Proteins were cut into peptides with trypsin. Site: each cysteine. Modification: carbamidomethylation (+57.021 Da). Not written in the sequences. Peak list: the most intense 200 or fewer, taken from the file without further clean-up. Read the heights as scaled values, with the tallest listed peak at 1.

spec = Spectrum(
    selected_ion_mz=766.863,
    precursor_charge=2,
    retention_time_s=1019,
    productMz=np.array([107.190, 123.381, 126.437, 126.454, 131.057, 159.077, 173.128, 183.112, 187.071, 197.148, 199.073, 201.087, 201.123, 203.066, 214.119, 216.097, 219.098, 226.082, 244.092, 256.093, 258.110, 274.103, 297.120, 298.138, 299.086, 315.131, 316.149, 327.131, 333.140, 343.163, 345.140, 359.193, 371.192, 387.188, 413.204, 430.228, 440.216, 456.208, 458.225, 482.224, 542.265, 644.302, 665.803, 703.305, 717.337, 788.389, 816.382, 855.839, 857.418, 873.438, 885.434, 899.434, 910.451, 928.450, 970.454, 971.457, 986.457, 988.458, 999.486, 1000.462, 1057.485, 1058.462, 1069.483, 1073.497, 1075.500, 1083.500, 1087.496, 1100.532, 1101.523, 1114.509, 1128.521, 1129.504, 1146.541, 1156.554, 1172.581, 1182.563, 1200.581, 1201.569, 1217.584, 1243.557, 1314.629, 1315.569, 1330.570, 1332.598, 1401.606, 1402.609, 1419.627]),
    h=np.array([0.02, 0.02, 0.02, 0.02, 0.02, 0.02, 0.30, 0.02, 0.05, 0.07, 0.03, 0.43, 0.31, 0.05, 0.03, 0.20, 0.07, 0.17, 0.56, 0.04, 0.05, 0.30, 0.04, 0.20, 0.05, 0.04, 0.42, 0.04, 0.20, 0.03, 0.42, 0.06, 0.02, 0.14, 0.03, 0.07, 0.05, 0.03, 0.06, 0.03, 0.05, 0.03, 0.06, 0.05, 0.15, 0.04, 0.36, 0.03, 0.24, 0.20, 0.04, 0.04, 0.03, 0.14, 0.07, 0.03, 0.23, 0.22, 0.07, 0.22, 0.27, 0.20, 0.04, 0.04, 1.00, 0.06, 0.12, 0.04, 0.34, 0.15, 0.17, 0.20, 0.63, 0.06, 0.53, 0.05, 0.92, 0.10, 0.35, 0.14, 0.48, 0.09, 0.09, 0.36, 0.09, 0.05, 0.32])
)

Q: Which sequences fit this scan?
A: ISDAASDRPSTVNEA
Conf.: near certain

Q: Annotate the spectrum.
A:
1075.50,y10
1200.58,b12
1146.54,y11
244.09,internal NE
1172.58,a12
1314.63,b13
201.09,y2-H2O
316.15,b3
345.14,internal SDAA
1332.60,y13
816.38,b8
1217.58,y12
1101.52,b11
1419.63,y14
201.12,b2
173.13,a2
274.10,internal SDA
1057.49,y10-H2O
988.46,y9
1000.46,b10
298.14,b3-H2O
216.10,internal NE-CO
1058.46,y10-NH3
873.44,y8
333.14,y3
1129.50,y11-NH3
226.08,internal NE-H2O
1128.52,y11-H2O
717.34,y7
387.19,b4
1401.61,y14-H2O
1315.57,y13-NH3
219.10,y2
430.23,a5
970.45,y9-H2O
458.23,b5
359.19,a4
1083.50,b11-H2O
203.07,internal SD
1182.56,b12-H2O
440.22,b5-H2O
542.27,b11-H2O 2+
258.11,internal DAA
187.07,internal DA
1402.61,y14-H2O isotope
315.13,y3-H2O
256.09,internal SDA-H2O
788.39,a8
214.12,internal VN
971.46,y9-H2O isotope
343.16,internal VNE
183.11,b2-H2O
159.08,internal AS

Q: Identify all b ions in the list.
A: b2, b3, b4, b5, b8, b10, b11, b12 and b13.

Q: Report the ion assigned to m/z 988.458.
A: m/z 988.458, ion y9, the last 9 residues (DRPSTVNEA), charge 1+.

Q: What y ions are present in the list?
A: y2, y3, y7, y8, y9, y10, y11, y12, y13 and y14.

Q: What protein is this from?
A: Uncharacterized protein (SMACR_05495, A0A8S8ZTU5), residues 206 to 220.